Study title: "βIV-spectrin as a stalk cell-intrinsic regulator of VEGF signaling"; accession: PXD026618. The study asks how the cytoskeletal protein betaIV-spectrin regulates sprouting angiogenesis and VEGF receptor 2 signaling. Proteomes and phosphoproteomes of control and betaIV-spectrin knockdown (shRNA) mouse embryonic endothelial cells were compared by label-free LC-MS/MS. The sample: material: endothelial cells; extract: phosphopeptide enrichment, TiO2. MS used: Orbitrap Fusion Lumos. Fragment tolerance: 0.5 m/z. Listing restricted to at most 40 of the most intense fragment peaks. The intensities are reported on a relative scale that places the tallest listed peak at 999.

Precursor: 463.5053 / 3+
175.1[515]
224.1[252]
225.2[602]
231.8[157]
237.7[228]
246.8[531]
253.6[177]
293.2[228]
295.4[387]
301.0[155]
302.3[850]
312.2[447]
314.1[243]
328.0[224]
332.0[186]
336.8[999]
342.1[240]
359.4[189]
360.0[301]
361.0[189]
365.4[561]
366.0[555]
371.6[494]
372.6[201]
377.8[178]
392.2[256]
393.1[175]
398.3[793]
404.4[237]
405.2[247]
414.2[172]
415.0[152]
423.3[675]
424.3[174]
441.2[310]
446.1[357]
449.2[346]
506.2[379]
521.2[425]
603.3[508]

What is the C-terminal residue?
R, arginine.

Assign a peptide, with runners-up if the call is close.
1. S(ph)RS(ph)KS(ph)PGHHR	confident, 99%

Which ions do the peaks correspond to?
ion	m/z
y1	175.1
y4^2+	253.6
b6^3+	295.4
y5^2+	302.3
y2	312.2
y3	449.2
y4	506.2
b4-H3PO4	521.2
y5	603.3

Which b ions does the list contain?
b6.

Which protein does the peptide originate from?
Pre-mRNA-splicing factor 38A (Prpf38a, Q4FK66), residues 277 to 286.